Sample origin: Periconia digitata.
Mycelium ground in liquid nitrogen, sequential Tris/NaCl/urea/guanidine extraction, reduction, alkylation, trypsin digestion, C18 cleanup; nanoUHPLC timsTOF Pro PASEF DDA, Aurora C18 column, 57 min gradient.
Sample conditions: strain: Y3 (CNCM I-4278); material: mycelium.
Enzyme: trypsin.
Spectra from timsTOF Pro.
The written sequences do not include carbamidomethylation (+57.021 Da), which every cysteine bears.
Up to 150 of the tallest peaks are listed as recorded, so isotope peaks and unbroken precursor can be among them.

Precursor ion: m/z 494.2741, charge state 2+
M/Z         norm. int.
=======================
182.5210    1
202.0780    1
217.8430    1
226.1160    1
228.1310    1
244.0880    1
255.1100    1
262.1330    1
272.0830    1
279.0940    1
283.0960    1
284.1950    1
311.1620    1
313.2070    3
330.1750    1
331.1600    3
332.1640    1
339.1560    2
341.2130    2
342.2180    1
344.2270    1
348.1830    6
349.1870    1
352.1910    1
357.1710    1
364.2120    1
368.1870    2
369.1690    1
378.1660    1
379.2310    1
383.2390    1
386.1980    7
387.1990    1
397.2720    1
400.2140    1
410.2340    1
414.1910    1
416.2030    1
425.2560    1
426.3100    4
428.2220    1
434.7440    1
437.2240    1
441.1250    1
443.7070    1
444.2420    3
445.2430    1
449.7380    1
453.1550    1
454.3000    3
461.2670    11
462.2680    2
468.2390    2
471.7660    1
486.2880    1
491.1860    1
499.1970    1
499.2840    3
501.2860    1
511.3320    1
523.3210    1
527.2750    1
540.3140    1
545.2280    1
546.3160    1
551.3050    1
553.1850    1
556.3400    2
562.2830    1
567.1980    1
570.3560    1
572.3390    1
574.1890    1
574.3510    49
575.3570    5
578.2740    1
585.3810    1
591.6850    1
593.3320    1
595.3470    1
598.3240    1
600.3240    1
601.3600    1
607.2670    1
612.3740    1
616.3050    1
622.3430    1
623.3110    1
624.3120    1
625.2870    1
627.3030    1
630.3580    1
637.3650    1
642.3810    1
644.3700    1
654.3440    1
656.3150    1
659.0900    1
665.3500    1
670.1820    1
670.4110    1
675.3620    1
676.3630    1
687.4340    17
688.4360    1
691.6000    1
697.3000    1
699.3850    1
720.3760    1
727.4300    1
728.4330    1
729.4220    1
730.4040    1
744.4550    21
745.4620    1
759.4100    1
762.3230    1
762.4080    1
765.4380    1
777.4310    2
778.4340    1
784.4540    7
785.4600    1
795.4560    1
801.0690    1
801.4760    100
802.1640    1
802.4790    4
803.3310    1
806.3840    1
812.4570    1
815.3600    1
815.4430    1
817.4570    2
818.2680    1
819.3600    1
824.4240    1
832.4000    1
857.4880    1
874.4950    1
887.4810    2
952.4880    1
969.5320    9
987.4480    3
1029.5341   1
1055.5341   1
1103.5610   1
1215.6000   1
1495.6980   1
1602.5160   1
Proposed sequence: GEGGILLNSK 0.99
Mods: none; Theoretical neutral mass: 986.5397 Da; Precursor error: -6.1 ppm; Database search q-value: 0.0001; Neutral mass: 986.534 Da; Order not shown by the fragments: G1-E2, N8-K10
Fragment annotation: 801.4760 y8, 574.3510 y5, 744.4550 y7, 687.4340 y6, 461.2670 y4, 386.1980 a5, 784.4540 y8-NH3, 348.1830 y3, 575.3570 y5 iso1, 802.4790 y8 iso1, 499.2840 a6, 331.1600 y3-NH3, 454.3000 internal ILLN, 444.2420 y4-NH3, 341.2130 internal LLN, 556.3400 y5-H2O, 462.2680 y4 iso1, 228.1310 internal LN, 688.4360 y6 iso1, 244.0880 b3, 414.1910 b5, 284.1950 internal GIL, 745.4620 y7 iso1, 670.4110 y6-NH3, 445.2430 y4-NH3 iso1, 727.4300 y7-NH3, 387.1990 a5 iso1, 728.4330 y7-NH3 iso1, 330.1750 y3-H2O, 527.2750 b6, 785.4600 y8-NH3 iso1, 332.1640 y3-NH3 iso1, 357.1710 internal EGGI, 349.1870 y3 iso1